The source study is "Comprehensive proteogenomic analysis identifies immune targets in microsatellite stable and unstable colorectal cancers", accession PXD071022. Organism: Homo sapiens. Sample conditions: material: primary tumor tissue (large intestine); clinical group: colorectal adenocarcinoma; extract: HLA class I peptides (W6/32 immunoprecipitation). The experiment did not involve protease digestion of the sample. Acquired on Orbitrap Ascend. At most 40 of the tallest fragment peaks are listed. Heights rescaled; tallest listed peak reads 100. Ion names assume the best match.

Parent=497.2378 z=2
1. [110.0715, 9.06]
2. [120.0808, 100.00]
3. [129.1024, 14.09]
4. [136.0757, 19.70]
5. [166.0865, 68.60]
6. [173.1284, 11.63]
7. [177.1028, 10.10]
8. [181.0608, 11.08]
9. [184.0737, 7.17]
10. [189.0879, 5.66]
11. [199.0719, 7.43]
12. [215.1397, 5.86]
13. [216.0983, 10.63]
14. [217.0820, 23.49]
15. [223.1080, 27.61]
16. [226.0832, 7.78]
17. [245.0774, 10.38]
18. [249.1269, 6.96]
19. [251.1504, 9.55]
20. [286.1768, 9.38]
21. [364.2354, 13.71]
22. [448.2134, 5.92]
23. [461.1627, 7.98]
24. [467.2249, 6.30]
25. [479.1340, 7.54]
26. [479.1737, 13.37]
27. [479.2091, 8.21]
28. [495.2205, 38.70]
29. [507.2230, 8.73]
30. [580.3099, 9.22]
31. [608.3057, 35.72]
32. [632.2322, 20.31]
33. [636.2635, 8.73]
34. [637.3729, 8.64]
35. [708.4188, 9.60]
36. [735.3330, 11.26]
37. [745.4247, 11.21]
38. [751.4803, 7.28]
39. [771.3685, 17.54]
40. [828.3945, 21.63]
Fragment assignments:
y1 +F 166.0865
y2 +G 223.1080
b2 +DE 245.0774
b4 +IH 495.2205
b5 +L 608.3057
b6 +Y 771.3685
b7 +G 828.3945
a2 217.0820
a4 467.2249
a5 580.3099
int. IH 251.1504
int. IHL 364.2354
Imm-H 110.0715
Imm-F 120.0808
Imm-Y 136.0757
Shortlist:
  DEIHLYGF, probability 0.99
PTMs: none
Elemental formula: C47H64N10O14
Theoretical neutral mass: 992.4603 Da
Mass error: +0.7 ppm
Matched intensity: 63%
Backbone bonds with an ion: 5 of 7
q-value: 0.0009
From protein: CMP-N-acetylneuraminate-poly-alpha-2,8-sialyltransferase (ST8SIA4, Q92187)
Organism: Homo sapiens
Neutral mass: 992.461 Da
Stretches of unproven order: D1-E2, I3-H4